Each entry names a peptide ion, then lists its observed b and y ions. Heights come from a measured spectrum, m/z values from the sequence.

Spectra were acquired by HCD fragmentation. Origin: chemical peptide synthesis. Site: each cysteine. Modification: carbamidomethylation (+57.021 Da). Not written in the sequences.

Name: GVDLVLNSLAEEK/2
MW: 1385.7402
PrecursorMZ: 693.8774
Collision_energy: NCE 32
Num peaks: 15
147.11 5 y_1
157.10 21 b_2
272.12 79 b_3
276.16 10 y_2
385.21 41 b_4
405.20 9 y_3
476.24 23 y_4
484.28 12 b_5
589.32 9 y_5
676.35 19 y_6
790.39 45 y_7
903.48 100 y_8
1002.55 49 y_9
1115.63 8 y_10
1230.66 14 y_11

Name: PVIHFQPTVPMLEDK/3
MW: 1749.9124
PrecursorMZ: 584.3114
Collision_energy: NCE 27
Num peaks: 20
147.11 8 y_1
197.13 3 b_2
262.14 3 y_2
361.70 30 b_6 2+
366.68 52 y_6 2+
447.27 9 b_4
460.75 16 b_8 2+
504.27 9 y_4
515.27 14 y_9 2+
594.34 9 b_5
635.31 7 y_5
722.40 31 b_6
732.36 100 y_6
777.90 6 y_13 2+
827.44 5 y_14 2+
831.43 13 y_7
920.50 9 b_8
932.48 3 y_8
1019.57 14 b_9
1029.53 26 y_9

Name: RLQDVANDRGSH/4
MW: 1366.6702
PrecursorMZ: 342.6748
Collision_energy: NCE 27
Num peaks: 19
156.08 26 y_1
199.63 5 b_3 2+
228.62 5 y_4 2+
243.11 1 y_2
257.14 2 b_4 2+
270.19 43 b_2
286.13 4 y_5 2+
300.13 2 y_3
343.15 41 y_6 2+
378.67 100 y_7 2+
398.25 15 b_3
428.21 11 y_8 2+
456.23 5 y_4
485.72 10 y_9 2+
513.28 65 b_4
571.26 7 y_5
612.35 2 b_5
685.30 12 y_6
756.34 14 y_7

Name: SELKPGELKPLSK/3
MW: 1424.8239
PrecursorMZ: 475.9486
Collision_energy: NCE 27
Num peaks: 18
147.11 18 y_1
217.08 62 b_2
234.14 13 y_2
330.17 9 b_3
343.23 35 y_6 2+
347.23 4 y_3
444.28 62 y_4
484.79 100 y_9 2+
548.84 33 y_10 2+
572.38 9 y_5
596.85 6 b_11 2+
605.38 91 y_11 2+
669.90 11 y_12 2+
685.46 8 y_6
741.38 16 b_7
854.46 12 b_8
968.58 48 y_9
982.56 6 b_9

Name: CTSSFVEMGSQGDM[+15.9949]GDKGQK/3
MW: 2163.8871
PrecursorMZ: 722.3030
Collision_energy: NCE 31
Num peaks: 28
147.11 47 y_1
262.09 93 b_2
275.17 8 y_2
332.19 25 y_3
349.12 12 b_3
390.19 12 y_7 2+
460.29 48 y_4
476.21 10 y_9 2+
540.24 8 y_10 2+
583.22 10 b_5
612.27 42 y_12 2+
632.34 12 y_6
677.79 63 y_13 2+
742.31 67 y_14 2+
779.37 27 y_7
791.85 80 y_15 2+
811.33 10 b_7
865.38 38 y_16 2+
894.40 12 y_8
908.90 32 y_17 2+
951.42 58 y_9
952.41 100 y_18 2+
1002.94 22 y_19 2+
1079.48 13 y_10
1166.51 13 y_11
1223.53 40 y_12
1354.57 13 y_13
1483.62 8 y_14

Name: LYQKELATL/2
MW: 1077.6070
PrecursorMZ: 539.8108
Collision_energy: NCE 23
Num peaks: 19
132.10 28 y_1
233.15 69 y_2
277.15 54 b_2
304.19 11 y_3
401.74 6 y_7 2+
405.21 14 b_3
417.27 4 y_4
423.74 5 b_7 2+
474.26 55 b_8 2+
483.27 24 y_8 2+
533.31 3 b_4
546.31 2 y_5
662.35 8 b_5
674.41 26 y_6
775.43 23 b_6
802.47 100 y_7
846.47 65 b_7
947.52 39 b_8
965.53 20 y_8

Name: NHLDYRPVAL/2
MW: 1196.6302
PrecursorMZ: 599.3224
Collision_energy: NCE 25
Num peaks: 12
132.10 6 y_1
252.11 96 b_2
365.19 27 b_3
399.26 4 y_4
480.22 20 b_4
498.26 11 b_8 2+
533.78 20 b_9 2+
542.30 43 y_9 2+
718.42 46 y_6
799.38 7 b_6
833.45 67 y_7
946.54 100 y_8

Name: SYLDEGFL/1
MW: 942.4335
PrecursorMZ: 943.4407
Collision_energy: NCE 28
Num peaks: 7
251.10 100 b_2
279.17 44 y_2
364.19 24 b_3
479.21 57 b_4
608.26 26 b_5
665.28 55 b_6
812.35 24 b_7